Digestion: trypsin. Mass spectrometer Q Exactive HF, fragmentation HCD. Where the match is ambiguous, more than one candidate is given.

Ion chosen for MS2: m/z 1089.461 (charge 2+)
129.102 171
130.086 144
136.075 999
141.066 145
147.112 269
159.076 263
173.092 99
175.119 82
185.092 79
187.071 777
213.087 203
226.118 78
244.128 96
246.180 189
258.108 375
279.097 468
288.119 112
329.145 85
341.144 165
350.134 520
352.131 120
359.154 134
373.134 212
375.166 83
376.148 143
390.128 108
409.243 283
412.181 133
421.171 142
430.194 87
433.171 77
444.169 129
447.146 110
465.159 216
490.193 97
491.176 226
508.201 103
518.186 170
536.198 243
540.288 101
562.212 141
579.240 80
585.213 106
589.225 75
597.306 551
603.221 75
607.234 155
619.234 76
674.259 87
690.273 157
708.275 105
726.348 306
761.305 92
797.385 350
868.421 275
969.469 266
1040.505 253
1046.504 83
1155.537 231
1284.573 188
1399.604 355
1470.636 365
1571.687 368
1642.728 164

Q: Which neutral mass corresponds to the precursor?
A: 2176.907 Da, which is the difference m/z − 1.00728 multiplied by 2.

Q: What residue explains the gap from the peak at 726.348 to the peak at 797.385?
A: The difference is 71.037, which corresponds to alanine (A), residue mass 71.037.

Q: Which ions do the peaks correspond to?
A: y1 +K = 147.112, y2 +V = 246.180, y3 +Y = 409.243, y4 +M = 540.288, y5 +G = 597.306, y6 +E = 726.348, y7 +A = 797.385, y8 +A = 868.421, y9 +T = 969.469, y10 +A = 1040.505, y11 +D = 1155.537, y12 +E = 1284.573, y13 +D = 1399.604, y14 +A = 1470.636, y15 +T = 1571.687, y16 +A = 1642.728, b2 +GE = 187.071, b3 +Y = 350.134, b4 +D = 465.159, b5 +A = 536.198, b6 +A = 607.234, y1-H2O = 129.102, y1-NH3 = 130.086, b4-H2O = 447.146, b5-H2O = 518.186, b6-H2O = 589.225, b7-H2O = 690.273, b8-H2O = 761.305, a2 = 159.076, a5 = 508.201, a6 = 579.240, internal-AT = 173.092, internal-AAT-H2O = 226.118, internal-AAT = 244.128, internal-DAA = 258.108, internal-YD = 279.097, internal-TAD = 288.119, internal-AAEG = 329.145, internal-GMY = 352.131, internal-DAAT = 359.154, internal-YDAA = 421.171, imm Y = 136.075

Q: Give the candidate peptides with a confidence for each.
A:
1. GEYDAATADEDATAAEGMYVK 99%

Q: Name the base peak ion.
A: The identity of the m/z 136.075 peak is imm Y: the immonium ion of tyrosine.